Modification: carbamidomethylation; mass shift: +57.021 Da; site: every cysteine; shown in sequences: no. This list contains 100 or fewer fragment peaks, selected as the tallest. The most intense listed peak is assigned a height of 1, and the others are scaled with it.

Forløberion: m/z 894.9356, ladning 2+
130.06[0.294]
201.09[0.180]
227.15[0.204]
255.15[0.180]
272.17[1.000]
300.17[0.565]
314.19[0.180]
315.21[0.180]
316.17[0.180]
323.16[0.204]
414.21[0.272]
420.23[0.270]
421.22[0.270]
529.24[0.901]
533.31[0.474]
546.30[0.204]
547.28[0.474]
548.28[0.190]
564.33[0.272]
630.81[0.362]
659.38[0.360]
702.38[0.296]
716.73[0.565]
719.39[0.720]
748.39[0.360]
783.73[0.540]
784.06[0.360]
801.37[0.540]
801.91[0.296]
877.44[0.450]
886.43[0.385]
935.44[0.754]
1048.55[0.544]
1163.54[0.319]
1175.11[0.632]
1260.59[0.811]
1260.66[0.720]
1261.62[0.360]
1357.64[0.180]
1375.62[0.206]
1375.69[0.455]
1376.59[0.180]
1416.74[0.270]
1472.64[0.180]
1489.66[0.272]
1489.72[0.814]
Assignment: WLNDPDLTDWLSSAR (fairly high)
Modified residues: none; Formula: C80H117N21O26; Error: +4.9 ppm; Intensity explained: 42%; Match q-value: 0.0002; Residues whose order the peaks leave open: P5-D6, T8-D9, S12-R15
Assignments:
| m/z | ion |
|---|---|
| 272.17 | a2 |
| 529.24 | b4 |
| 1489.72 | y13 |
| 935.44 | y8 |
| 719.39 | y6 |
| 300.17 | b2 |
| 1048.55 | y9 |
| 533.31 | y5 |
| 886.43 | precursor-NH3++ |
| 630.81 | y11++ |
| 801.91 | y14++ |
| 414.21 | b3 |
| 420.23 | y4 |
| 1357.64 | y12-H2O |
| 1472.64 | y13-NH3 |

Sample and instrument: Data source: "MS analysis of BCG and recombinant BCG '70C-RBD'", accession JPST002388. Conditions of this sample: organism: Mycobacterium bovis BCG; medium: Sauton medium; extract: SDS-PAGE gel band, in-gel trypsin digest. For digestion, trypsin was used. Acquisition instrument: TripleTOF 5600.